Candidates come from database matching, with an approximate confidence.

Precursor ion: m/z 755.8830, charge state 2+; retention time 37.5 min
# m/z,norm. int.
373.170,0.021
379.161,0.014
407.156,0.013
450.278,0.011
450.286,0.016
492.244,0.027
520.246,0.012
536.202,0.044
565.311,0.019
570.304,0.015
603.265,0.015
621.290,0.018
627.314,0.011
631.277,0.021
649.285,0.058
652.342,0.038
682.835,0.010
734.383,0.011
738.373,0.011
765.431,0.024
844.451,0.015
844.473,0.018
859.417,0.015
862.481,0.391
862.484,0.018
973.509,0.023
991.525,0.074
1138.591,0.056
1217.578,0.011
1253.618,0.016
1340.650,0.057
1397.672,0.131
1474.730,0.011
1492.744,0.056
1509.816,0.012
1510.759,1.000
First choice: IGSDFEPLSDRFK (prob. 0.99)
Modifications: none; Calculated monoisotopic mass: 1509.7464 Da; Precursor mass error: +3.4 ppm; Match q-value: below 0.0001; Order not fixed by the main ion series: none
Peak annotations: 373.17 -> b4+, 407.16 -> internal-GSDF, 450.29 -> y3+, 492.24 -> a5+, 520.25 -> b5+, 565.31 -> y4+, 621.29 -> a6+, 627.31 -> y10++, 631.28 -> b6-H2O+, 649.29 -> b6+, 652.34 -> y5+, 682.84 -> b12++, 765.43 -> y6+, 844.47 -> y7-H2O+, 859.42 -> b8+, 862.48 -> y7+, 973.51 -> y8-H2O+, 991.53 -> y8+, 1138.59 -> y9+, 1217.58 -> b11+, 1253.62 -> y10+, 1340.65 -> y11+, 1397.67 -> y12+, 1510.76 -> parent+

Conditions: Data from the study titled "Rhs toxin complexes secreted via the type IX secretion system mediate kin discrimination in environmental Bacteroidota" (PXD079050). Organism(s): Chryseobacterium nematophagum. Conditions of this sample: material: culture supernatant (secreted proteins); genotype: wild type; time: overnight culture; extract: TCA precipitation. Protease used: trypsin. MS used: timsTOF HT.